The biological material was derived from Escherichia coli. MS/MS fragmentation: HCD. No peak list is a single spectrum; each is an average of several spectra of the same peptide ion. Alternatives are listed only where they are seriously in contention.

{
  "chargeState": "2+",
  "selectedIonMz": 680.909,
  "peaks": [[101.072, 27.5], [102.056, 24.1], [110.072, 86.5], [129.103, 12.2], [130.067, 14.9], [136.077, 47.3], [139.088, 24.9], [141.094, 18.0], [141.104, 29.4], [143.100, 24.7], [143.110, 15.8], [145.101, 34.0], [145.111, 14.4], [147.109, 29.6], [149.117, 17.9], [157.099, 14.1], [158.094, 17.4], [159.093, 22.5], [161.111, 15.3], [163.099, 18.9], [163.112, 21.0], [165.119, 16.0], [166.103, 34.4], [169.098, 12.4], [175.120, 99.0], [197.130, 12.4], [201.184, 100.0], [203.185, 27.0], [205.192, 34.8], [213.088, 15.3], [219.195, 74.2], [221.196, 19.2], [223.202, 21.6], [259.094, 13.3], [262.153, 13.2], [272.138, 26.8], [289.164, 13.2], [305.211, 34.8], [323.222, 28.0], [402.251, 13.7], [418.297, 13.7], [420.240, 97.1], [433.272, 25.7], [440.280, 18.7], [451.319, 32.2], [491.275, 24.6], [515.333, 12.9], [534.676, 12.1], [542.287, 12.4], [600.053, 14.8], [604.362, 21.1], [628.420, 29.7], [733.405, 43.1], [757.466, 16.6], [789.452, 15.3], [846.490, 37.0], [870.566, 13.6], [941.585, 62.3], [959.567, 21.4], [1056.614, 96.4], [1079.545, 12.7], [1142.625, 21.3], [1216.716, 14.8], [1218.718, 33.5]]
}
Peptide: (+304.21)-DALELLINR (confidence 0.99)
Modified residues: an iTRAQ 8-plex tag on the N-terminus
Calculated monoisotopic mass: 1359.8029 Da
Bond coverage: 8 of 8
From protein: Putative NAD(P)H nitroreductase YdjA (ydjA, P0ACY1)
Residues: 2-10
Species: Escherichia coli
Ions assigned:
- 175.120: y1+
- 420.240: b1+
- 941.585: y8+
- 733.405: b4+
- 846.490: b5+
- 305.211: whole tag
- 628.420: y5+
- 272.138: y2-NH3+
- 491.275: b2+
- 102.056: E immonium
- 959.567: b6+
- 604.362: b3+
- 158.094: y1-NH3+
- 757.466: y6+
- 402.251: y3+
- 870.566: y7+
- 289.164: y2+
- 515.333: y4+